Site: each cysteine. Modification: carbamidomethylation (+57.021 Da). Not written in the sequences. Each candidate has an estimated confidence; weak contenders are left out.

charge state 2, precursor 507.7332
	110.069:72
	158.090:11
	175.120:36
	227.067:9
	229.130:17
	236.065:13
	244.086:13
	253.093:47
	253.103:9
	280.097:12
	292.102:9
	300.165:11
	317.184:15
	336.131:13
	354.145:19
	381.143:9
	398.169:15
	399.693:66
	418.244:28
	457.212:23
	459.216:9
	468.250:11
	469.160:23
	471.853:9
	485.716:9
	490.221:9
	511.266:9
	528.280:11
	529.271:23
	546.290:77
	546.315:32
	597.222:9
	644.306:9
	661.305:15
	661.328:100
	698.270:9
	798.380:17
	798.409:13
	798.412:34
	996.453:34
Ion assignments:
- immonium H, 110.07
- y1-17, 158.09
- y1, 175.12
- y2-17, 229.13
- int DH, 253.09
- y3-17, 300.17
- y3, 317.18
- b3-18, 336.13
- b3, 354.15
- int HDQ, 381.14
- y7^2, 399.69
- y4, 418.24
- y8^2, 457.21
- b4, 469.16
- y5-18, 528.28
- y5-17, 529.27
- y5, 546.29
- b5, 597.22
- y6-17, 644.31
- y6, 661.33
- b6, 698.27
- y7, 798.38
Call: TDHDQTAAR 99%
Modified residues: none | Chemical formula: C39H63N15O17 | Theoretical neutral mass: 1013.4526 Da | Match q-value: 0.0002 | Precursor neutral mass: 1013.452 Da

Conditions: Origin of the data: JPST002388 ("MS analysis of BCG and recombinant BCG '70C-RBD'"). Experimental condition: organism: Mycobacterium bovis BCG; medium: Sauton medium; extract: SDS-PAGE gel band, in-gel trypsin digest. Protein cleavage by trypsin. The instrument in this experiment was TripleTOF 5600.